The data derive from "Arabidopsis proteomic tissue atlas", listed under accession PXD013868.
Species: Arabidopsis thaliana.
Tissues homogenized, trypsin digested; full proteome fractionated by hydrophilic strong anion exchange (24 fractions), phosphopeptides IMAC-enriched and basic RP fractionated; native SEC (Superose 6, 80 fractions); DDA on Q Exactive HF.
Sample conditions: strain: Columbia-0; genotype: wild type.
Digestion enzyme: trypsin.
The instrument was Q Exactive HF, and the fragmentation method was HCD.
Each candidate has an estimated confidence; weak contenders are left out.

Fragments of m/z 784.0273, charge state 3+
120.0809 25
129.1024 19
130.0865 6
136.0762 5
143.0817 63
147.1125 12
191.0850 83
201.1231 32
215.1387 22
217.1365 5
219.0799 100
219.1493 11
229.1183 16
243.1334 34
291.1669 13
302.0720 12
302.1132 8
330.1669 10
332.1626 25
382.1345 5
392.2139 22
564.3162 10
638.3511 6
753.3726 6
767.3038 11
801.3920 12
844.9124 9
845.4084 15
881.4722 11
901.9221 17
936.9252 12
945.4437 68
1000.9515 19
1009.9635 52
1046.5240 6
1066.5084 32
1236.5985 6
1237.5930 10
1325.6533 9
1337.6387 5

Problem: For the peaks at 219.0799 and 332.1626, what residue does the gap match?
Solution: Gap of 113.0827 observed, consistent with residue mass 113.0841 for leucine or isoleucine (L/I).

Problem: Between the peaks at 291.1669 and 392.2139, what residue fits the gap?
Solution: Delta = 101.0470; match: threonine (T) (residue mass 101.0477).

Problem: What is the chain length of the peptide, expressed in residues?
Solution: Its length is 21 residues.

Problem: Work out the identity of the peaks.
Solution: 120.0809 -> Imm-F | 129.1024 -> y(1)-H2O+ | 130.0865 -> y(1)-NH3+ | 147.1125 -> y(1)+ | 191.0850 -> a(2)+ | 201.1231 -> internal-SI | 215.1387 -> internal-IE-CO | 219.0799 -> b(2)+ | 243.1334 -> internal-IE | 291.1669 -> y(3)+ | 330.1669 -> internal-IES | 332.1626 -> b(3)+ | 392.2139 -> y(4)+ | 638.3511 -> y(6)+ | 753.3726 -> y(7)+ | 801.3920 -> y(14)++ | 844.9124 -> y(15)++ | 845.4084 -> y(15)++ iso1 | 881.4722 -> y(8)+ | 901.9221 -> y(16)++ | 936.9252 -> y(17)-NH3++ | 945.4437 -> y(17)++ | 1000.9515 -> y(18)-H2O++ | 1009.9635 -> y(18)++ | 1066.5084 -> y(19)++ | 1325.6533 -> y(12)+

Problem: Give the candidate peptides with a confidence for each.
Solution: SMIESNSFEDESIKDFVTGSK (99%)

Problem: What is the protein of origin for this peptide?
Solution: RB1-inducible coiled-coil protein (TRM26, F4INJ6), residues 476 to 496; the same sequence is also encoded elsewhere (other genes: 5).

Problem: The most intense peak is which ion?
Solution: m/z: 219.0799 | Ion: b(2)+ | Description: the first 2 residues (SM), charge 1+